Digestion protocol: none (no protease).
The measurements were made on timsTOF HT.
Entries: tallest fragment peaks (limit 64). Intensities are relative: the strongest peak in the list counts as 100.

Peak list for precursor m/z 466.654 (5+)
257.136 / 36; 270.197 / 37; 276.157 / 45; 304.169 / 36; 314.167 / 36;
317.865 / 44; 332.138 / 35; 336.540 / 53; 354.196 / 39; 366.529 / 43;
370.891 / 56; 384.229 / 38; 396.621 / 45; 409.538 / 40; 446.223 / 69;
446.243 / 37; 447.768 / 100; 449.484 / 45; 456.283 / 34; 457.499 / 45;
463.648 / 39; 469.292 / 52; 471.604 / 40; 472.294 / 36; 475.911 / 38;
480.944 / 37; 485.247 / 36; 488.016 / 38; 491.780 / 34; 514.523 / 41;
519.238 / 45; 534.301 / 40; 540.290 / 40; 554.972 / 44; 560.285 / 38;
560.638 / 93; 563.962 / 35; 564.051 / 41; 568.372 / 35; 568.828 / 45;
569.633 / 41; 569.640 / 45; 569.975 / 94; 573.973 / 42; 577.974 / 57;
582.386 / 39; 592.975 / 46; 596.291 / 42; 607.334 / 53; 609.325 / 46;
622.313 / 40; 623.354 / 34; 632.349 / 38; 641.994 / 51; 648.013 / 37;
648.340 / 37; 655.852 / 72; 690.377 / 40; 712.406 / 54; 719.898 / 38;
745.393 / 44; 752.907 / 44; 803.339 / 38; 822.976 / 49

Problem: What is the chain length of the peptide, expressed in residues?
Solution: 19 amino acid residues.

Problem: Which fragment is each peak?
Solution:
  270.20 b2
  276.16 y2
  384.23 b3
  446.22 y7++
  447.77 b7++
  569.64 b14+++
  573.97 y14+++
  596.29 y10++
  655.85 b11++
  719.90 b12++

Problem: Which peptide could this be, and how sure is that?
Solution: RLNPERKMIGDKMHFSLKE, probability 99%

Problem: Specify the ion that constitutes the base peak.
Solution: Identity of m/z 447.768: b7++ - the first 7 residues (RLNPERK), charge 2+.

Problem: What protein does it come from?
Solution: General transcription factor IIF subunit 1 (Gtf2f1, Q3THK3), residues 490 to 508.

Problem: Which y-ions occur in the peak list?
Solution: y2, y7, y10 and y14.

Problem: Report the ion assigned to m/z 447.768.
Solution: You are looking at b7++ at m/z 447.768, which corresponds to the first 7 residues (RLNPERK), charge 2+.